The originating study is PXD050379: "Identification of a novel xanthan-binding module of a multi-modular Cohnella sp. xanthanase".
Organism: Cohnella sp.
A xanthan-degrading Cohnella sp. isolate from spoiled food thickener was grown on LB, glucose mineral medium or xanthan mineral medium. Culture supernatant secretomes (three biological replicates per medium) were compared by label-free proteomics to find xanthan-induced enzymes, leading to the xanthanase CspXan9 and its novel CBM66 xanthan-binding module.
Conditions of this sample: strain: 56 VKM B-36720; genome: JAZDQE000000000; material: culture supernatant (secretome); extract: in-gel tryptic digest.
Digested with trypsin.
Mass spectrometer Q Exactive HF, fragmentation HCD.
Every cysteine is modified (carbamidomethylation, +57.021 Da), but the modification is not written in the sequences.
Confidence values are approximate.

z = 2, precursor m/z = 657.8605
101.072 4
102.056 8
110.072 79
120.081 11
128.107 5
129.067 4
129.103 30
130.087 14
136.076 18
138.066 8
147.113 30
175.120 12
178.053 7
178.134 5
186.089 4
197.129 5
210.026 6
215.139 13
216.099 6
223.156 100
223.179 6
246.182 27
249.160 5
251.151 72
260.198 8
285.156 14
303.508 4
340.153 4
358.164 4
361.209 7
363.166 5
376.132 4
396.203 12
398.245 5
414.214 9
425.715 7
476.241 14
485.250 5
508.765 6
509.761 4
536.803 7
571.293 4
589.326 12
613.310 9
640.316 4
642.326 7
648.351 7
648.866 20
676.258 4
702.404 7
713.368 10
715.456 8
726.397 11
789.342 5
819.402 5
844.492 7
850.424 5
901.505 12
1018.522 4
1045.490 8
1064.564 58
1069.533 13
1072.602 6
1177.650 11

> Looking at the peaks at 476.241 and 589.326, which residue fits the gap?
Delta = 113.085; match: leucine or isoleucine (L/I) (residue mass 113.084).

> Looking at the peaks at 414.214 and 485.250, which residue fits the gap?
The gap is 71.036, which matches alanine (A), residue mass 71.037.

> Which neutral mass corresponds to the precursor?
1313.706 Da, obtained as 2 × (m/z − 1.00728).

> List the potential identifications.
HIYAQLIDDVK
Chance of being right: 99%

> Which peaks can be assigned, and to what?
- a2, 223.156
- H immonium, 110.072
- b2, 251.151
- y9, 1064.564
- y1, 147.113
- y1-H2O, 129.103
- y2, 246.182
- Y immonium, 136.076
- y1-NH3, 130.087
- y4, 476.241
- b9, 1069.533
- b3-H2O, 396.203
- y5, 589.326
- y8, 901.505
- b6, 726.397
- y10, 1177.650
- b5, 613.310
- b3, 414.214
- y3, 361.209
- y6, 702.404
- b4, 485.250
- YAQ internal, 363.166
- Q immonium, 101.072

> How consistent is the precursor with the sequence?
From the calculated m/z, 657.8563, an error of +6.5 ppm follows.